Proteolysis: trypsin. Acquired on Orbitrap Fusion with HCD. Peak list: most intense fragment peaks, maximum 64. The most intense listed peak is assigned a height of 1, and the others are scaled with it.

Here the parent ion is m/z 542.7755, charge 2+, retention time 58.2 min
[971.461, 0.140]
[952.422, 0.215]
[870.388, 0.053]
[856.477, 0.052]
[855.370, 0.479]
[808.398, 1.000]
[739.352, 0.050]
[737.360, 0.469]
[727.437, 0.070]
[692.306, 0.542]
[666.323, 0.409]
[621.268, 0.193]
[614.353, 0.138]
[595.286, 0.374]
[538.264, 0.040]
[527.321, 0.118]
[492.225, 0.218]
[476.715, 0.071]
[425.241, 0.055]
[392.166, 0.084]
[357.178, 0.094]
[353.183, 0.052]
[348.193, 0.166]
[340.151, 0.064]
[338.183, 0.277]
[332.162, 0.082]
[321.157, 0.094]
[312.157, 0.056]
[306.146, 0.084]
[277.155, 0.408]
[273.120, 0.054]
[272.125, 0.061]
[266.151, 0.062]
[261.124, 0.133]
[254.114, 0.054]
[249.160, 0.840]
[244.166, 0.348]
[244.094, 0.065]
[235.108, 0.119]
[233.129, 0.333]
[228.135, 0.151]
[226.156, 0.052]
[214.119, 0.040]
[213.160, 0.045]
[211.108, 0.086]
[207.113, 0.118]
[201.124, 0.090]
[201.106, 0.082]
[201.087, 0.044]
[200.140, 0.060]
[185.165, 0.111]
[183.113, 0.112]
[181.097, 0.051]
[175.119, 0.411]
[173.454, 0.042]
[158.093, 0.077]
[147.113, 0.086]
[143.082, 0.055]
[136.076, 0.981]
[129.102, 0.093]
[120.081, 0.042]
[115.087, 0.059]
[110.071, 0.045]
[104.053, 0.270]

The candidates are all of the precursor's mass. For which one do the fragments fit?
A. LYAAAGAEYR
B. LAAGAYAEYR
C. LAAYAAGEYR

It's A: LYAAAGAEYR. The b and y ion matches total 10 for A, 4 for B and 5 for C.

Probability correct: 0.99
Peaks accounted for: internal-AA-CO 115.087, Y immonium 136.076, internal-AA 143.082, y1-NH3 158.093, y1 175.119, internal-AE 201.087, internal-YA-CO 207.113, internal-AAA 214.119, internal-YA 235.108, a2 249.160, b2 277.155, internal-YAA 306.146, y2-NH3 321.157, y2 338.183, b3 348.193, y4 538.264, y5 595.286, y6 666.323, y7 737.360, y8 808.398, y9 971.461
Another precursor seems to contribute: MPYAEAMDR/2 at m/z 542.23, with b3 392.166, y4 492.225, y5 621.268, y6 692.306, y7 855.370, y8 952.422